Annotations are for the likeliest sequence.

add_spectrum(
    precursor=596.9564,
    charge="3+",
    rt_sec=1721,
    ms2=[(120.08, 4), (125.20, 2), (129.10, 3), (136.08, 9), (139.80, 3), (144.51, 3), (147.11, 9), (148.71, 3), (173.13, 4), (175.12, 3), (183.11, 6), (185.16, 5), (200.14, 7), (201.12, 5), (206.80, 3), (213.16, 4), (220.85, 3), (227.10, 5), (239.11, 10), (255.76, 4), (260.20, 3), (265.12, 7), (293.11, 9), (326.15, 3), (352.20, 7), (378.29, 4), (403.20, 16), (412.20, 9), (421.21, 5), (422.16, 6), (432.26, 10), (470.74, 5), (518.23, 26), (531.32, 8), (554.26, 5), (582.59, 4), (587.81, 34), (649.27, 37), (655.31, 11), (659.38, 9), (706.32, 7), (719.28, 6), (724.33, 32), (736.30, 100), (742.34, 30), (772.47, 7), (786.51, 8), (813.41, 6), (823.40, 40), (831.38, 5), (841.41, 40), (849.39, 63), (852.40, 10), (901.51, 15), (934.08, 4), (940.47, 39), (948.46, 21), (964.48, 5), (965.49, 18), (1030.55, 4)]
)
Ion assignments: 175.12: y1; 403.20: y3; 518.23: y4; 649.27: y5; 736.30: y6; 849.39: y7; 948.46: y8; 239.11: b2; 352.20: b3; 554.26: b5; 655.31: b6; 742.34: b7; 841.41: b8; 421.21: b8^2; 940.47: b9; 470.74: b9^2; 719.28: y6-NH3; 831.38: y7-H2O; 724.33: b7-H2O; 823.40: b8-H2O; 412.20: b8-H2O^2; 813.41: a8; 173.13: internal-IS-CO; 183.11: internal-IS-H2O; 185.16: internal-VL-CO; 201.12: internal-IS; 213.16: internal-VL
Interpretation: THISDTSVVLSMDNNR (99%)
Mods: none; Molecular formula: C72H121N23O28S; Calculated monoisotopic mass: 1787.8472 Da; Cleavages seen: 12 of 15; Observed mass: 1787.847 Da; Termini: one end was not made by the enzyme

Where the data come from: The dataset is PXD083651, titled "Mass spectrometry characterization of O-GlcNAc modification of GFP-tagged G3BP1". Organisms in this study: Homo sapiens and Rattus norvegicus. Experimental condition: strain: H9c2; material: cardiomyoblast cells, GFP-Trap eluate gel band; genotype: overexpression of human EGFP-G3BP1 (adenovirus); dose: MOI 50; time: 24 h after transduction; medium: DMEM with 10% fetal bovine serum; extract: GFP-Trap pull-down, in-gel trypsin digest; fraction: gel bands a-b (~79 kDa doublet). Enzyme: trypsin. Instrument: Orbitrap Fusion Lumos; fragmentation: HCD.